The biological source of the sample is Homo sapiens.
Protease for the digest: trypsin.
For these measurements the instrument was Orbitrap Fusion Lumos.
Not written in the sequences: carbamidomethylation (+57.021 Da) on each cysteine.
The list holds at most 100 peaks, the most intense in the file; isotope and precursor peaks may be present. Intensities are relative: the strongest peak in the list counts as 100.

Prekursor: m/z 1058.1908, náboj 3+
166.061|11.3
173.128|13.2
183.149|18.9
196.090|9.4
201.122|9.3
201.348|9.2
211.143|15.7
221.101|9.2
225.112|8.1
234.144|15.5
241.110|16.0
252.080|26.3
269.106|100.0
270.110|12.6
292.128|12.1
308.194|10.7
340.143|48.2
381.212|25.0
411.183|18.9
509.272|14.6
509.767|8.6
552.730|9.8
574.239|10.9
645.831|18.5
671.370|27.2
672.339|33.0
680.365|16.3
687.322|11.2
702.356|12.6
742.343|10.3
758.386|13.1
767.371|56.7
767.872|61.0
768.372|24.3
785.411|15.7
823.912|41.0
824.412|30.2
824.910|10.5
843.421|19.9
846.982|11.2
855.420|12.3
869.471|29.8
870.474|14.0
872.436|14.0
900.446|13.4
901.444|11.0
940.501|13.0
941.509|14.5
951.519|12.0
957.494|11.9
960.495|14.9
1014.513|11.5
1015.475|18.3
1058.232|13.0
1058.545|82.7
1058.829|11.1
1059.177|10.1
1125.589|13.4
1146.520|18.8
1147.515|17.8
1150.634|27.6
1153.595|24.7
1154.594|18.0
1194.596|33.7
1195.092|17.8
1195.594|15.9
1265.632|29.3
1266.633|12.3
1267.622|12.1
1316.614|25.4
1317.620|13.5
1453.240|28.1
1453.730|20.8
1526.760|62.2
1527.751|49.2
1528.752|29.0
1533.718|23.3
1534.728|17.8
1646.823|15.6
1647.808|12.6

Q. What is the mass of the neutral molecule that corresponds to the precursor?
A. 3171.551 Da, from (m/z − 1.00728) × 3.

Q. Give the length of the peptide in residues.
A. The peptide has 28 residues.

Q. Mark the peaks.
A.
mz,ion
269.106,b(2)
1526.760,y(13)
767.872,b(14)^2+ isotope
767.371,b(14)^2+
1527.751,y(13) isotope
340.143,b(3)
823.912,b(15)^2+
1194.596,b(22)^2+
672.339,y(5)
824.412,b(15)^2+ isotope
1528.752,y(13) 2nd isotope
1316.614,y(11)
381.212,y(3)
1153.595,b(11)
768.372,b(14)^2+ 2nd isotope
1533.718,b(14)
843.421,b(7)
411.183,b(4)
183.149,internal-LP-CO
1146.520,y(9)
645.831,b(12)^2+
1015.475,y(8)
1154.594,b(11) isotope
1147.515,y(9) isotope
1534.728,b(14) isotope
1195.092,b(22)^2+ isotope
241.110,a(2)
1195.594,b(22)^2+ 2nd isotope
785.411,y(6)
211.143,internal-LP
1646.823,b(15)
234.144,y(2)
509.272,y(4)
872.436,b(16)^2+
1317.620,y(11) isotope
900.446,y(7)
270.110,b(2) isotope
292.128,internal-YQ
957.494,b(18)^2+
1014.513,y(27)^3+
687.322,b(6)
901.444,y(7) isotope
574.239,b(5)
824.910,b(15)^2+ 2nd isotope

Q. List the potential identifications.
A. MHAAYIRPGGVHQDLPLGLMDDIYQFSK
Estimated confidence: confident, 99%
Competing matches: nothing close